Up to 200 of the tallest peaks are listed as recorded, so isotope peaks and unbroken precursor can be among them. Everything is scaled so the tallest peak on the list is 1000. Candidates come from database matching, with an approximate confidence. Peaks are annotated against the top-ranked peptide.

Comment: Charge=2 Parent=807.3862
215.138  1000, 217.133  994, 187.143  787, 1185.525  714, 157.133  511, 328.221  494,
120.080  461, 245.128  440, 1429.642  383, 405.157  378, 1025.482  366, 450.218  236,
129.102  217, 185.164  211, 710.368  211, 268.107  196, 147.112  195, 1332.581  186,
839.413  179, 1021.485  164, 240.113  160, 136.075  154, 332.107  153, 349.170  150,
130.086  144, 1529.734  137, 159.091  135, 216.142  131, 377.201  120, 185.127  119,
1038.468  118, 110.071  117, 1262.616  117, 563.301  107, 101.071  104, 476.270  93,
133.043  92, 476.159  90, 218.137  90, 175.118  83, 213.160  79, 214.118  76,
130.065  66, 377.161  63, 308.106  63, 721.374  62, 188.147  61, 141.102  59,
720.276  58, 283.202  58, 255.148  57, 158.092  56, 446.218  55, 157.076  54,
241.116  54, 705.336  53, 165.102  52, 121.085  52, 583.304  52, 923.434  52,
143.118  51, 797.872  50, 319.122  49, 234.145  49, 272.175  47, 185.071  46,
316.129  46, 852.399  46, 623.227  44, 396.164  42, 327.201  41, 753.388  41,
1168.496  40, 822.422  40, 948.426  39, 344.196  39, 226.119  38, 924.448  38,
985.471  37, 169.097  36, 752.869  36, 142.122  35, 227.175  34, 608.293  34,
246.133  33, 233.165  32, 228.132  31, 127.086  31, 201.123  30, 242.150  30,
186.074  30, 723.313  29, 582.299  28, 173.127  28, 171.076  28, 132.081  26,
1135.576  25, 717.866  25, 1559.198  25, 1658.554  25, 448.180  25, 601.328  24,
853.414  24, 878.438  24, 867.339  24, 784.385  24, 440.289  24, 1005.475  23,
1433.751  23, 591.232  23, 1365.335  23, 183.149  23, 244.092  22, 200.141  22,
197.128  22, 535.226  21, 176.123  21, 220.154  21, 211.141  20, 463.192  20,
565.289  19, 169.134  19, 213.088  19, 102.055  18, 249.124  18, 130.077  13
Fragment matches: y1 at 147.112 | y3 at 349.170 | y4 at 450.218 | y5 at 563.301 | y6 at 710.368 | y7 at 839.413 | y8 at 1025.482 | y9 at 1185.525 | y10 at 1332.581 | y11 at 1429.642 | b2 at 185.127 | y1-H2O at 129.102 | y1-NH3 at 130.086 | y9-NH3 at 1168.496 | a2 at 157.133 | int PFC[Carbamidomethyl] at 405.157 | int WEF at 463.192 | int C[Carbamidomethyl]WE at 476.159 | int PFC[Carbamidomethyl]W at 591.232 | int FC[Carbamidomethyl]WE at 623.227 | int PFC[Carbamidomethyl]WE at 720.276 | int PFC[Carbamidomethyl]WEF at 867.339 | imm(E) at 102.055 | imm(F) at 120.080 | imm(C(cam)) at 133.043 | imm(W) at 159.091 | imm(F) iso1 at 121.085
First choice: AIPFC[Carbamidomethyl]WEFLTSDK
Certainty: confident
Molecular formula: C76H108N16O21S | Explained intensity: 37% | Bond coverage: 10 of 12 | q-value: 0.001 | Order not shown by the fragments: A1-I2, S11-D12

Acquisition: Digest: trypsin. Instrument used: Q Exactive. Fragment peaks have been charge-reduced to 1+ wherever their charge could be determined.